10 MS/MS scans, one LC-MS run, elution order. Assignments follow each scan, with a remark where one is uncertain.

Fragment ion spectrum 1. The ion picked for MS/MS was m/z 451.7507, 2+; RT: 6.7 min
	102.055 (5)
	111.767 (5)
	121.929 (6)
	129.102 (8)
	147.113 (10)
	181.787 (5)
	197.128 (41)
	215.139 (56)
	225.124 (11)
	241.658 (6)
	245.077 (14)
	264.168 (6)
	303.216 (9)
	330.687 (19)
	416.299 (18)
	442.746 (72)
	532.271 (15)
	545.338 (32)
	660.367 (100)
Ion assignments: y1 147.113, y2 303.216, y3 416.299, y4 545.338, y5 660.367, y5^2 330.687, y1-18 129.102, y4-18^2 264.168, b2-18 225.124, a1 102.055, a2 215.139, precursor-18^2 442.746, internal DE 245.077
Call: EIDELRK
Estimated probability: 95%
Next best: nothing close
Theoretical neutral mass: 901.4869 Da | Stretches of unproven order: E1-I2

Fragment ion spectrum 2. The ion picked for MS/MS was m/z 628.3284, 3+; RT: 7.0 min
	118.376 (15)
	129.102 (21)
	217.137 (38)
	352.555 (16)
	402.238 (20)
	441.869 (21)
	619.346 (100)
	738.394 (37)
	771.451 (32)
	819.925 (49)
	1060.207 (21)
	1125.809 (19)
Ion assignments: nothing assigned
Call: no confident match

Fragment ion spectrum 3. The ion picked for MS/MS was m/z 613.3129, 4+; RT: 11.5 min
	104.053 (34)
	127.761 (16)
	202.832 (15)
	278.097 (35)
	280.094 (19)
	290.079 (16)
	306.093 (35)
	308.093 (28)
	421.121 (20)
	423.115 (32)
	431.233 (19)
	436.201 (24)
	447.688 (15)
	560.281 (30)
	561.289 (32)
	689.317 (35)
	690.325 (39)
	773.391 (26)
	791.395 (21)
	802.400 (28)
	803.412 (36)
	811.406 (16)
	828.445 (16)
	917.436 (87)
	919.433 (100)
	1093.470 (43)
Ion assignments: nothing assigned
Call: no confident match

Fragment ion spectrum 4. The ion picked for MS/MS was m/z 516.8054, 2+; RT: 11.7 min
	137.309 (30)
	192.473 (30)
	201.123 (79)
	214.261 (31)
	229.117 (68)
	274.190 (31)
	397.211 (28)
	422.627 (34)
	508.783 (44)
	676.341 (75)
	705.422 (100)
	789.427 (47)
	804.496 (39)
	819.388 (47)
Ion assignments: y6 705.422, y7 804.496, b2 229.117, a2 201.123
Call: DLVTTSIRK
Estimated probability: 70%
Next best: nothing close

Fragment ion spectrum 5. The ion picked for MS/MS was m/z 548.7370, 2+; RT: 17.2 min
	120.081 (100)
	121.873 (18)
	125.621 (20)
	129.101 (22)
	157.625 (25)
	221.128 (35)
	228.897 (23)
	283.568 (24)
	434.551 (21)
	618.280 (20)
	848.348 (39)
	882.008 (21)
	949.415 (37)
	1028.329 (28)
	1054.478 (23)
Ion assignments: y6 848.348, y7 949.415, a2 221.128, immonium F 120.081
Call: FTDDWEQR
Estimated probability: 70%
Next best: nothing close

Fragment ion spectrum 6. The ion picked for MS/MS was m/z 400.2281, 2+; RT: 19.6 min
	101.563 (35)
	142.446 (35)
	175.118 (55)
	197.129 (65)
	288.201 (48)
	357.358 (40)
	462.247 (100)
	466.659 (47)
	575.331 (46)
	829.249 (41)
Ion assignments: y1 175.118, y4 462.247, y5 575.331, a2 197.129
Call: [-17.0265]-QLLCIAR
Estimated probability: 80%
Next best: nothing close

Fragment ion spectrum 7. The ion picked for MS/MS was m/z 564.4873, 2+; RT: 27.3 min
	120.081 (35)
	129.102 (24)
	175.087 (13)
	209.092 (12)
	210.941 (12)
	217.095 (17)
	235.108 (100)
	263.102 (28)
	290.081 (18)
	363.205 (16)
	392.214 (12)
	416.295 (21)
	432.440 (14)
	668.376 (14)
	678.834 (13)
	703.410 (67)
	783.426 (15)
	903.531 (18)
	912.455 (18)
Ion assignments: nothing assigned
Call: none found

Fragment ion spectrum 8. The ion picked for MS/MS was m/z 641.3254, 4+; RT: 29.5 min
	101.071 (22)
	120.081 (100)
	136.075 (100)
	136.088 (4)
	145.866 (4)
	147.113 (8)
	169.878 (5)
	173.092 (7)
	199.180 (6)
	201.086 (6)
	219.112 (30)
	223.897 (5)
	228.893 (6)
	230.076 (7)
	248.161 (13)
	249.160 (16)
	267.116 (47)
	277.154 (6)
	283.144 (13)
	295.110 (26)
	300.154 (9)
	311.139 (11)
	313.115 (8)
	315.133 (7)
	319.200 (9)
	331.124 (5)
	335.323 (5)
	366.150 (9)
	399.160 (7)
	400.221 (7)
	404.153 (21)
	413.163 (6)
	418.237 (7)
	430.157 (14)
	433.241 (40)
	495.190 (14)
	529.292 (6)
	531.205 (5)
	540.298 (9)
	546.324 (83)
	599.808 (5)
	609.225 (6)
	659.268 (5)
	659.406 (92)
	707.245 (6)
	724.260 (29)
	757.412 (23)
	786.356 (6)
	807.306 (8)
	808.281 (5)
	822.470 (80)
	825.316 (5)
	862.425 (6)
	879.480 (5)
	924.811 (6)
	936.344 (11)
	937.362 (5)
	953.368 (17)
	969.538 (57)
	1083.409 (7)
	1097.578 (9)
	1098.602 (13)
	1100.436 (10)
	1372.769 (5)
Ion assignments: nothing assigned
Call: not identified
Part of the spectrum fits: YMAENDTQFYIINATK (3+), giving y1 147.113, y2 248.161, b2 295.110, y3 319.200, b3 366.150, y4 433.241, b4 495.190, y5 546.324, y6 659.406, b6 724.260, y7 822.470, b8 953.368, y8 969.538, b9 1100.436

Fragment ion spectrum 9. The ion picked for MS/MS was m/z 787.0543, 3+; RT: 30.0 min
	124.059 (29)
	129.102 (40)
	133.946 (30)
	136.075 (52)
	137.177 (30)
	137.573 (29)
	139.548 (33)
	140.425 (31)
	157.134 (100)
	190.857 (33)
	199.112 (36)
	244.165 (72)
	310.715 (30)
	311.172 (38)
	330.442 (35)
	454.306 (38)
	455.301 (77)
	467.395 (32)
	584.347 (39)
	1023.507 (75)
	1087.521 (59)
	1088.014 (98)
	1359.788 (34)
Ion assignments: nothing assigned
Call: no reliable match

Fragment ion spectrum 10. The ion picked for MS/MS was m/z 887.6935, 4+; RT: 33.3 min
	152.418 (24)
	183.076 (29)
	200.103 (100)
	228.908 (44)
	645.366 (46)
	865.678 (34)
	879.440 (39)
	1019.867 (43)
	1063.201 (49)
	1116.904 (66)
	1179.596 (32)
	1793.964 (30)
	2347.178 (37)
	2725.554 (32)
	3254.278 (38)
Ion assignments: nothing assigned
Call: unknown

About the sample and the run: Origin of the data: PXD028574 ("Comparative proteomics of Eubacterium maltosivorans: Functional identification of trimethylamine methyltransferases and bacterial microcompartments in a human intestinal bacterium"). The sample under study is from Eubacterium maltosivorans. Recorded for this sample: material: cells; medium: basal medium with 2.5 g/L peptone and 2.5 g/L yeast extract; treatment: carnitine; dose: 20 mM; time: late exponential phase. The protein sample was treated with trypsin for digestion. Instrument = Orbitrap Exploris 480; fragmentation = HCD.